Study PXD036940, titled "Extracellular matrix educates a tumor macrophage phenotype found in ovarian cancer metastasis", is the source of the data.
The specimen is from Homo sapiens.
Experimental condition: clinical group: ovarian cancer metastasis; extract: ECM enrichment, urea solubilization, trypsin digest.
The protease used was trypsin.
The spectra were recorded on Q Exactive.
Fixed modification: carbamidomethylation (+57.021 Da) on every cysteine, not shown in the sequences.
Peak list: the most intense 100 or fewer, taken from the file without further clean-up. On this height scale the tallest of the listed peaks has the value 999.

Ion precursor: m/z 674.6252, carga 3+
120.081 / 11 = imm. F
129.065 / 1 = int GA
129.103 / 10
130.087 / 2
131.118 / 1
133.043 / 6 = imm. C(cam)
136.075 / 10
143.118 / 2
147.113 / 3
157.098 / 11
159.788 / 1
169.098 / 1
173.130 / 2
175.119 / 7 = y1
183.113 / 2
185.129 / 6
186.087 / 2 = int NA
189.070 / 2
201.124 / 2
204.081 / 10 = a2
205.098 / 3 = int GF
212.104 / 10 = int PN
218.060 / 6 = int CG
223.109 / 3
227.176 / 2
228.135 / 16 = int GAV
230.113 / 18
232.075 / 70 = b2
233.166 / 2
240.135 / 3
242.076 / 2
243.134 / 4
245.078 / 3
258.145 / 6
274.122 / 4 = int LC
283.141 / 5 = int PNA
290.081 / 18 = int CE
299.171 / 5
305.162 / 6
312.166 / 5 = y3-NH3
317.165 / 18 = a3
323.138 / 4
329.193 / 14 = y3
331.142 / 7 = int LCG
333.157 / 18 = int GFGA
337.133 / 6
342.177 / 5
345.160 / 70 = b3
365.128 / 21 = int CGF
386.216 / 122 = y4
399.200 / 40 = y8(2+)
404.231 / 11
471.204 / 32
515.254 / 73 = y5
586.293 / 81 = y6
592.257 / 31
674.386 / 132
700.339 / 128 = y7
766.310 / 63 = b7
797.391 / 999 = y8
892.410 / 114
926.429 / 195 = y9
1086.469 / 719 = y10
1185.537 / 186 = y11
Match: [Carbamyl]-GMLCGFGAVCEPNAEGPGR
Match probability: 85%
Also possible: something unlisted (confidence 15%)
Mods: carbamylation on the N-terminus | Formula: C82H128N26O28S3 | Monoisotopic mass: 2020.8554 Da | Protein: Agrin (AGRN, O00468) | Position in protein: 174-192 | Observed mass: 2020.854 Da